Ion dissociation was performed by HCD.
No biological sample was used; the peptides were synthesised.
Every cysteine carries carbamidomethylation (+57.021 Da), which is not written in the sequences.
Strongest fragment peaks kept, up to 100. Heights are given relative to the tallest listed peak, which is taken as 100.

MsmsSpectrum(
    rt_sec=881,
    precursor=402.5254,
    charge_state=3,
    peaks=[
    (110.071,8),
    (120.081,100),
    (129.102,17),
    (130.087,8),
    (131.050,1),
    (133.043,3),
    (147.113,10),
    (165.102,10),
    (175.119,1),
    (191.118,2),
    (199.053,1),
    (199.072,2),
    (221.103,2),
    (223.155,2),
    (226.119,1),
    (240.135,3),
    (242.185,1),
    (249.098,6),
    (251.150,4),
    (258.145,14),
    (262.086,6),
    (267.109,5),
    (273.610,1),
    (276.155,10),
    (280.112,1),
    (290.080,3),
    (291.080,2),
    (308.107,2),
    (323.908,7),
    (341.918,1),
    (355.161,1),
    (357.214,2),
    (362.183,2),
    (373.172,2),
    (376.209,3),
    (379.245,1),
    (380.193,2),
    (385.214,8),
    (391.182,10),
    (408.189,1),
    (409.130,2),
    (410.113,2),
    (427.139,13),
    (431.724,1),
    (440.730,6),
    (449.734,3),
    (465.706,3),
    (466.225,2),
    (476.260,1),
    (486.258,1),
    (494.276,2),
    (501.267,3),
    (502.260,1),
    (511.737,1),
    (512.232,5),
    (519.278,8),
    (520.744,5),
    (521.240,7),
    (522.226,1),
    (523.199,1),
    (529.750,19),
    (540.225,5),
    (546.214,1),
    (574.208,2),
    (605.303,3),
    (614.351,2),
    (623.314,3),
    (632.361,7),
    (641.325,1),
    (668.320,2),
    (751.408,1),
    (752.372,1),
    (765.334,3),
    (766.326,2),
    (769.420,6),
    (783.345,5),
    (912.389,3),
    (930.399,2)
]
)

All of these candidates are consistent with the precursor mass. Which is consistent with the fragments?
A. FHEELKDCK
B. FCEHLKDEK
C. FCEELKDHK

Select B (FCEHLKDEK). Matched b and y fragment ions: 2 for A, 12 for B and 6 for C.

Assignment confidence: 99%
Marked peaks: 147.113 is y1; 276.155 is y2; 391.182 is y3; 519.278 is y4; 632.361 is y5; 769.420 is y6; 385.214 is y6 2+; 449.734 is y7 2+; 529.750 is y8 2+; 308.107 is b2; 574.208 is b4; 465.706 is b7 2+; 129.102 is y1-H2O; 130.087 is y1-NH3; 258.145 is y2-H2O; 373.172 is y3-H2O; 501.267 is y4-H2O; 614.351 is y5-H2O; 751.408 is y6-H2O; 376.209 is y6-H2O 2+; 440.730 is y7-H2O 2+; 520.744 is y8-H2O 2+; 521.240 is y8-NH3 2+; 280.112 is a2; 546.214 is a4; 223.155 is internal HL-CO; 242.185 is internal LK; 249.098 is internal EH-H2O; 251.150 is internal HL; 262.086 is internal CE-CO; 267.109 is internal EH; 290.080 is internal CE; 357.214 is internal LKD; 362.183 is internal EHL-H2O; 379.245 is internal HLK; 380.193 is internal EHL; 409.130 is internal CEH-H2O; 427.139 is internal CEH; 486.258 is internal LKDE; 540.225 is internal CEHL; 110.071 is immonium H; 120.081 is immonium F; 133.043 is immonium C(cam)